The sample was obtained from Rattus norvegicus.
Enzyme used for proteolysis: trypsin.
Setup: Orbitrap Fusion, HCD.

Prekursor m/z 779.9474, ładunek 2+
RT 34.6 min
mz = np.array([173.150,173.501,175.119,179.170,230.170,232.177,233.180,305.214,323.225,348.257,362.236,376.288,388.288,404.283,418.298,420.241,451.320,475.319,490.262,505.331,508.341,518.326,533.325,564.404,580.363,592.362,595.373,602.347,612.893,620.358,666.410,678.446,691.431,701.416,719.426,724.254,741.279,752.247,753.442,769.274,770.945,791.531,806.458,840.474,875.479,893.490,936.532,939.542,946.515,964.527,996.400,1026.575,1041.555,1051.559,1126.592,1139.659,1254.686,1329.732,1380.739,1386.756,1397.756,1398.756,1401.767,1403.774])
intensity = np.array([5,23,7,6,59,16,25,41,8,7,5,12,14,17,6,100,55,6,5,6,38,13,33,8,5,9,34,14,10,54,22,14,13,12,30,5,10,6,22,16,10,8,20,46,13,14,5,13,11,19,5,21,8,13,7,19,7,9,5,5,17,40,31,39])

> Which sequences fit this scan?
(tmtpro)-DLSVSSASGK(tmtpro) - confident, 99%

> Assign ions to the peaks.
cleaved tag = 305.214, b1 = 420.241, y1 = 451.320, a2 = 505.331, y2 = 508.341, b2 = 533.325, a3 = 592.362, y3 = 595.373, b3-H2O = 602.347, b3 = 620.358, y4 = 666.410, a4 = 691.431, b4-H2O = 701.416, b4 = 719.426, y5 = 753.442, p-H2O++ = 770.945, b5 = 806.458, y6 = 840.474, b6-H2O = 875.479, b6 = 893.490, a7 = 936.532, y7 = 939.542, b7-H2O = 946.515, b7 = 964.527, y8 = 1026.575, b8 = 1051.559, y9 = 1139.659